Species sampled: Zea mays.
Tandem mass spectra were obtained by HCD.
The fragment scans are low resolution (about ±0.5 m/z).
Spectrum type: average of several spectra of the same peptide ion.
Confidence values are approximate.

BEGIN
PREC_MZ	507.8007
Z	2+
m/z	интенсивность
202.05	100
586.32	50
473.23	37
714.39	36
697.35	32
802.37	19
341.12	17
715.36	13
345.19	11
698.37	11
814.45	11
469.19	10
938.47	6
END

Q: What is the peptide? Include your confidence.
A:
1. SNVQLGAVVK: almost certain

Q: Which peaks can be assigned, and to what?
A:
y3 345.19
y5 473.23
y6 586.32
y7 714.39
b2 202.05
y7-NH3 697.35
y7-NH3 isotope 698.37
y7 isotope 715.36